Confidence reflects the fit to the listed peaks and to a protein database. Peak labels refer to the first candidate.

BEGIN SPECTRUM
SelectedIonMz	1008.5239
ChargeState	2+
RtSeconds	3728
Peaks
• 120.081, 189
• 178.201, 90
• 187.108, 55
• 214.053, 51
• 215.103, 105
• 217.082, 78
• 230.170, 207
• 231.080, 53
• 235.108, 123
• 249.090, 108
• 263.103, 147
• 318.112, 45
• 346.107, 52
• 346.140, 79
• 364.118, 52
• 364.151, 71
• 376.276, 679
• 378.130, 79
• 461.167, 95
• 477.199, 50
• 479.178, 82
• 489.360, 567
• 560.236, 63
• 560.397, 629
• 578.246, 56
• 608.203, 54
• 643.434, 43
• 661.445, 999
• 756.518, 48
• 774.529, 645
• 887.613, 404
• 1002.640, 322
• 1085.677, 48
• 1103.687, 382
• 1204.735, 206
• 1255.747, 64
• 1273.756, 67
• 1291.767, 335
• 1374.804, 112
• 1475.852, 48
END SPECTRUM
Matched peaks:
- y1, 376.276
- y2, 489.360
- y3, 560.397
- y4, 661.445
- y5, 774.529
- y6, 887.613
- y7, 1002.640
- y8, 1103.687
- y9, 1204.735
- y10, 1291.767
- b2, 215.103
- b4, 477.199
- b5, 578.246
- y4-H2O, 643.434
- y5-H2O, 756.518
- y8-H2O, 1085.677
- y10-H2O, 1273.756
- y11-CH4SO, 1374.804
- y12-CH4SO, 1475.852
- b5-H2O, 560.236
- a2, 187.108
- internal-DT, 217.082
- internal-TM(ox)-H2O, 231.080
- internal-DF-CO, 235.108
- internal-TM(ox), 249.090
- internal-DF, 263.103
- internal-DTM(ox)-H2O, 346.107
- internal-FDT-H2O, 346.140
- internal-DTM(ox), 364.118
- internal-FDT, 364.151
- internal-DFD, 378.130
- internal-DFDT, 479.178
- imm F, 120.081
- whole tag, 230.170
Leading candidate: VDFDTM(ox)STTDLLTALK(tmt)
Posterior probability: 0.99
Mods: oxidation on M6 and a TMT 6/10/11-plex tag on K16
Chemical formula: C85[13C]4H147N18[15N]O31S
Precursor mass error: -0.2 ppm
Matched intensity: 95%
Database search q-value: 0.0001
Source protein: UDP-glucuronosyltransferase (Ugt2b1, Q8R084)
Protein positions: 416-431
Observed mass: 2015.033 Da
Order not fixed by the main ion series: V1-D2, F3-D4

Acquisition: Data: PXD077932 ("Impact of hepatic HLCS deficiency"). Species of origin: Mus musculus. Sample conditions: run type: fraction series; material: liver; genotype: Hlcs floxed; time: 24 h fasted; tmt mix: eGFP-injected control and iCre-injected Hlcs liver knockout; fraction: 2. Digestion protease: trypsin. Spectra were acquired by HCD fragmentation; the instrument was Orbitrap Fusion Lumos.